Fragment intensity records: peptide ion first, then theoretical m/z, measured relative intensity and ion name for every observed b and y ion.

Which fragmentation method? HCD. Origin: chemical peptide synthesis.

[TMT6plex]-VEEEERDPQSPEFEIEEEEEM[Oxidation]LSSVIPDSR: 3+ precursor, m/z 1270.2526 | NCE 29
262.1510/33 y2+, 329.2386/7 b1+, 474.2307/19 y4+, 558.7722/30 b7++, 587.3238/7 b3+, 714.8439/4 b10++, 716.3664/4 b4+, 827.8915/4 b12++
860.4472/7 y8+, 965.9470/7 b14++, 1022.4891/7 b15++, 1087.0104/7 b16++, 1116.5371/11 b7+, 1151.5316/4 b17++, 1216.0530/4 b18++, 1249.6093/100 y11+
1345.0956/7 b20++, 1636.7371/4 y14+

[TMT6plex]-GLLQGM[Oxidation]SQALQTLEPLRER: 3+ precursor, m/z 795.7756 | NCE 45
175.1190/72 y1+, 230.6350/2 y3++, 287.1917/45 b1+, 304.1616/16 y2+, 335.7034/35 y5++, 400.2247/6 y6++, 400.2757/98 b2+, 456.7667/5 y7++
460.2627/3 y3+, 507.2906/5 y8++, 513.3598/100 b3+, 571.3198/4 y9++, 573.3467/2 y4+, 627.8619/3 y10++, 641.4184/73 b4+, 663.3804/3 y11++
670.3995/31 y5+, 698.4398/95 b5+, 727.4097/10 y12++, 770.9257/4 y13++, 799.4421/9 y6+, 845.4752/9 b6+, 912.5261/7 y7+, 932.5073/4 b7+
1013.5738/9 y8+, 1041.5825/2 b17++, 1060.5658/4 b8+, 1131.6029/2 b9+, 1141.6324/5 y9+, 1254.7164/2 y10+, 1325.7535/2 y11+

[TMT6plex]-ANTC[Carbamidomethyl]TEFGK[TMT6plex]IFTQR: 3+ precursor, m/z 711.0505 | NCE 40
175.1190/100 y1+, 301.2073/52 b1+, 303.1775/16 y2+, 404.2252/21 y3+, 415.2502/45 b2+, 511.3214/5 y6++, 516.2979/36 b3+, 539.8322/12 y7++
551.2936/36 y4+, 613.3664/33 y8++, 664.3777/28 y5+, 676.3286/36 b4+, 677.8876/9 y9++, 728.4115/10 y10++, 734.3870/69 b9++, 777.3763/26 b5+
790.9290/24 b10++, 808.4268/14 y11++, 858.9507/12 y12++, 864.4632/17 b11++, 906.4188/52 b6+, 914.9870/7 b12++, 915.9721/22 y13++, 979.0163/33 b13++
1021.6356/3 y6+, 1053.4873/17 b7+, 1078.6571/24 y7+, 1110.5087/17 b8+, 1225.7255/19 y8+, 1354.7681/10 y9+, 1455.8157/12 y10+, 1615.8464/7 y11+
1716.8940/2 y12+

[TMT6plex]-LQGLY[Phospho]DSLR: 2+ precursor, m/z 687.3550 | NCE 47
175.1190/100 y1+, 288.2030/15 y2+, 343.2543/43 b1+, 375.2350/80 y3+, 471.3128/25 b2+, 490.2620/6 y4+, 528.3343/38 b3+, 641.4184/23 b4+
733.2916/2 y5+, 884.4481/3 b5+, 903.3972/4 y7+, 999.4750/6 b6+

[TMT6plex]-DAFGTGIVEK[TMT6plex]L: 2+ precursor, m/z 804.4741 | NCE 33
345.1971/92 b1+, 416.2343/63 b2+, 489.3598/61 y2+, 563.3027/64 b3+, 618.4024/43 y3+, 620.3242/29 b4+, 717.4708/50 y4+, 721.3718/30 b5+
738.9268/100 b10++, 778.3933/30 b6+, 830.5549/9 y5+, 887.5764/37 y6+, 891.4774/47 b7+, 988.6240/16 y7+, 990.5458/30 b8+, 1045.6455/51 y8+
1119.5884/30 b9+, 1192.7139/31 y9+, 1263.7510/31 y10+

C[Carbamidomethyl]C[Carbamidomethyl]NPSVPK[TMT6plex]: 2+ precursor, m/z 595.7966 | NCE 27
321.0686/26 b2+, 376.2757/3 y1+, 378.7445/3 y5++, 435.1115/24 b3+, 473.3285/100 y2+, 572.3969/7 y3+, 659.4290/6 y4+, 718.2647/9 b6+
756.4817/41 y5+, 870.5247/8 y6+

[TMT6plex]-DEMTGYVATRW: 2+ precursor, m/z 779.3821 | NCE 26
345.1971/67 b1+, 474.2397/67 b2+, 677.3372/100 b10++, 763.3494/67 b5+, 852.4363/33 y7+, 926.4127/100 b6+, 953.4839/33 y8+, 1025.4811/67 b7+
1084.5244/67 y9+, 1096.5182/33 b8+, 1213.5670/67 y10+

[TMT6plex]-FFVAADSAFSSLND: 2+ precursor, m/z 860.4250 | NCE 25
248.0877/52 y2+, 361.1718/19 y3+, 377.2386/5 b1+, 524.3070/8 b2+, 535.2358/16 y5+, 623.3754/21 b3+, 682.3043/15 y6+, 694.4125/24 b4+
765.4497/18 b5+, 880.4766/24 b6+, 967.5087/26 b7+, 1038.5458/100 b8+, 1185.6141/65 b9+, 1272.6462/31 b10+, 1359.6782/11 b11+, 1472.7623/6 b12+

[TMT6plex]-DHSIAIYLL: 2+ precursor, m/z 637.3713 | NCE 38
132.1019/1 y1+, 245.1860/6 y2+, 341.6897/28 b4++, 345.1971/2 b1+, 377.2083/100 b5++, 433.7503/9 b6++, 482.2561/5 b2+, 515.2820/1 b7++
569.2881/13 b3+, 682.3721/10 b4+, 753.4092/36 b5+, 866.4933/17 b6+, 1029.5566/4 b7+

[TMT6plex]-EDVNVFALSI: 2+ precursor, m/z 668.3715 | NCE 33
132.1019/5 y1+, 219.1339/29 y2+, 332.2180/3 y3+, 474.2397/6 b2+, 573.3082/6 b3+, 687.3511/52 b4+, 786.4195/100 b5+, 933.4879/30 b6+
1004.5250/57 b7+, 1117.6091/8 b8+

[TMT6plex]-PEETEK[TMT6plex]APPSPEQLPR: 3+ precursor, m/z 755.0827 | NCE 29
175.1190/25 y1+, 510.7773/25 y9++, 513.3143/25 y4+, 586.8318/50 b6++, 622.3503/100 b7++, 1020.5472/75 y9+

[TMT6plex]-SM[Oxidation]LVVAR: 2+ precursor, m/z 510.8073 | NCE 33
175.1190/100 y1+, 246.1561/5 y2+, 317.2022/12 b1+, 345.2245/5 y3+, 464.2376/8 b2+, 557.3770/8 y5+, 577.3217/16 b3+, 676.3901/25 b4+
704.4124/3 y6+, 775.4586/20 b5+, 846.4957/15 b6+